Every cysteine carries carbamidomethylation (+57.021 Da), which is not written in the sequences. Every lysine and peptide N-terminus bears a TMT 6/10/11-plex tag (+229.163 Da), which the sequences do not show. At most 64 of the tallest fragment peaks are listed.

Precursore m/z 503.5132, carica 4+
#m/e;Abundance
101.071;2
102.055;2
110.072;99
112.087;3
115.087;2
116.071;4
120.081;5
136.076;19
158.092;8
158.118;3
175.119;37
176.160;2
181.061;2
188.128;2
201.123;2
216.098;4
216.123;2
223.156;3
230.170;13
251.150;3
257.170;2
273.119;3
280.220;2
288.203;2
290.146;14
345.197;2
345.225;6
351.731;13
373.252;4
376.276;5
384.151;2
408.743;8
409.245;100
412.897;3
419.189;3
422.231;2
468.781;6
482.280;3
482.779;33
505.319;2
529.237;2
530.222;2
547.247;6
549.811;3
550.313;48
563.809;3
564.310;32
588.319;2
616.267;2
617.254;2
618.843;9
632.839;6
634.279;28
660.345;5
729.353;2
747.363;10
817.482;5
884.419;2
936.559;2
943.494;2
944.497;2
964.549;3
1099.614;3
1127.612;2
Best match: KDDFYHLSQEDR, firm, 99%
Mods: only the fixed ones
Elemental formula: C83[13C]8H137N21[15N]2O28
Calculated mass: 2010.0212 Da
Share of listed intensity explained: 78%
Backbone bonds with an ion: 10 of 11
Precursor neutral mass: 2010.024 Da
Peak annotations: immonium Q 101.07, immonium E 102.06, immonium H 110.07, immonium R-NH3 112.09, immonium F 120.08, immonium Y 136.08, y1-NH3 158.09, y1 175.12, int. LS 201.12, int. SQ 216.10, int. HL-CO 223.16, tag ion 230.17, int. HL 251.15, y2-NH3 273.12, y2 290.15, b2 2+ 351.73, b3 2+ 409.25, y3 419.19, b6 3+ 422.23, b4 2+ 482.78, y4-H2O 529.24, y4-NH3 530.22, y4 547.25, b5 2+ 564.31, y5-H2O 616.27, y5-NH3 617.25, b6 2+ 632.84, y5 634.28, y6-H2O 729.35, y6 747.36, b3 817.48, y7 884.42, a4 936.56, b4 964.55, a5 1099.61, b5 1127.61

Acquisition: This one is from Mus musculus. Proteome profiling of tibialis anterior muscle from wild-type C57BL/6 mice and two dystrophin-deficient Duchenne muscular dystrophy models (mdx and mdx52) at three ages, with three mice per group. Each age was analysed as one TMT10 set containing all three genotypes, then fractionated by peptide isoelectric focusing. Experimental condition: strain: C57BL/6 background; material: tibialis anterior muscle; health: mixed: healthy and Duchenne muscular dystrophy models; multiplexed genotypes: wild type, mdx, mdx52 (3 mice each); fraction: IEF fraction 55. The proteins underwent trypsin digestion. Acquisition: HCD on Q Exactive.